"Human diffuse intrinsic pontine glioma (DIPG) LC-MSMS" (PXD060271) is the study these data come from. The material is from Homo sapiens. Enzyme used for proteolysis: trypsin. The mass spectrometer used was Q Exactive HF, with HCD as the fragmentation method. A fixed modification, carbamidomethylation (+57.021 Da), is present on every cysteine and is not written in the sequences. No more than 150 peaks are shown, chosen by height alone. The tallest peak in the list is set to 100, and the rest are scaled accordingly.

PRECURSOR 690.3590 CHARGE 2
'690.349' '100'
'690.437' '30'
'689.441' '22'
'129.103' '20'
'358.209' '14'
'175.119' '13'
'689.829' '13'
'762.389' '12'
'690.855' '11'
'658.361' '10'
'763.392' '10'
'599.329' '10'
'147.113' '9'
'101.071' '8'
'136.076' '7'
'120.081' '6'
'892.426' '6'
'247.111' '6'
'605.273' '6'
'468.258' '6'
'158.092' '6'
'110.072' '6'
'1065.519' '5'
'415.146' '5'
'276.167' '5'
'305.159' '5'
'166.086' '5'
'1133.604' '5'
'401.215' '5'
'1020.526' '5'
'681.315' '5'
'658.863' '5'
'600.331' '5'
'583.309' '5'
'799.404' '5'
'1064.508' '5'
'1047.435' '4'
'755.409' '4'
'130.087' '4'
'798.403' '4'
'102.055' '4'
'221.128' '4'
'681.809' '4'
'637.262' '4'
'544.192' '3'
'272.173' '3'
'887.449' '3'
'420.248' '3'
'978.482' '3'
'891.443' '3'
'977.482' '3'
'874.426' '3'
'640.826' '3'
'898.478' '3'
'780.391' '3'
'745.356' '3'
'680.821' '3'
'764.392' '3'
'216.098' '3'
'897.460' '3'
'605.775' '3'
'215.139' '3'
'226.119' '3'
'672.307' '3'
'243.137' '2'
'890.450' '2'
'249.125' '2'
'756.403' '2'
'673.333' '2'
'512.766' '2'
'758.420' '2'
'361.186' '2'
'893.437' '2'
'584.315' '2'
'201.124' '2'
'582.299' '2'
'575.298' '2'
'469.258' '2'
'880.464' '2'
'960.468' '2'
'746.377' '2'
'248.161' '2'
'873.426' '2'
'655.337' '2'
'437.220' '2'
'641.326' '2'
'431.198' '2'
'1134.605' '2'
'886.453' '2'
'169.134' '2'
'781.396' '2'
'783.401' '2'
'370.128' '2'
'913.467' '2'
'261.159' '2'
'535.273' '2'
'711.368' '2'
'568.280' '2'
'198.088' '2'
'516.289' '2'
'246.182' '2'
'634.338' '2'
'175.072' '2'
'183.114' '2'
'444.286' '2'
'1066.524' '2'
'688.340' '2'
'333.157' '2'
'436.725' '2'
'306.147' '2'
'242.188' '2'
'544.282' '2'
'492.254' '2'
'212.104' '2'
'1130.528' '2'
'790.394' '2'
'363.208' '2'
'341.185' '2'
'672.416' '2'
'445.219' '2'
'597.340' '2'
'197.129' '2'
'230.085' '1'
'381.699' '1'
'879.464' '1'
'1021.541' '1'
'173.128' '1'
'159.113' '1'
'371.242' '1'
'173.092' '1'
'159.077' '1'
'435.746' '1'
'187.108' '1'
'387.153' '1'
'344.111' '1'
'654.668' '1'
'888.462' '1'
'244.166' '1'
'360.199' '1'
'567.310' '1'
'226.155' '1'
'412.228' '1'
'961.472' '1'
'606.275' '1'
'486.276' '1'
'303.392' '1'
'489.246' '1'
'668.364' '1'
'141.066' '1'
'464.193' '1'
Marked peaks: 147.113 y1 +K; 246.182 y2 +V; 420.248 y4 +SS; 535.273 y5 +D; 634.338 y6 +V; 892.426 y8 +EE; 1020.526 y9 +K; 1133.604 y10 +I; 567.310 y10^2; 640.826 y11^2 +M(+15.99); 247.111 b2 +VM(+15.99); 360.199 b3 +I; 746.377 b6 +KEE; 960.468 b8 +VD; 129.103 y1-H2O; 130.087 y1-NH3; 874.426 y8-H2O; 183.114 b2-CH4SO; 599.329 b5-H2O; 658.361 precursor-CH4SO^2; 102.055 Imm-E; 600.331 b5-H2O iso1; 641.326 y11^2 iso1; 658.863 precursor-CH4SO^2 iso1; 893.437 y8 iso1; 961.472 b8 iso1; 1134.605 y10 iso1
Sequence: VM(+15.99)IKEEVDSSVK
Conf.: 99%
PTMs: oxidation on M2
Formula: C58H102N14O22S
Protein match: SPATS2-like protein (SPATS2L, Q9NUQ6)
Residues: 240-251
Neutral mass: 1378.703 Da
Stretches of unproven order: none